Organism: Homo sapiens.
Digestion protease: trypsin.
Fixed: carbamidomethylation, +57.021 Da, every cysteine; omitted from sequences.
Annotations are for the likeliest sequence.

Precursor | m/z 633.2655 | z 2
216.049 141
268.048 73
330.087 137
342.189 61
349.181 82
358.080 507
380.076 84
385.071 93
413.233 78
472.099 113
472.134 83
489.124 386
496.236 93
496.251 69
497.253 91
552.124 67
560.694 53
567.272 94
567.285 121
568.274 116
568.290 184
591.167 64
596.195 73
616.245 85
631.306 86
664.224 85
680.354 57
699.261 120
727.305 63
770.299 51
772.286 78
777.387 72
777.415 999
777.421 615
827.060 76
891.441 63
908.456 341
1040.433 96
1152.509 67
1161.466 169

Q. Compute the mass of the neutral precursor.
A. 1264.516 Da, where the mass equals 2 times (m/z − 1.00728).

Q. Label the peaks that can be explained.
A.
496.236  y4
567.272  y5
680.354  y6
777.415  y7
908.456  y8
358.080  b2
489.124  b3
699.261  b5
770.299  b6
891.441  y8-NH3
472.099  b3-NH3
330.087  a2
472.134  internal Y(ph)MP
631.306  internal PLAFSD

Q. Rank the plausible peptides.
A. NY(ph)MPLAFSDK 0.99

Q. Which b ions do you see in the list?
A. b2, b3, b5 and b6.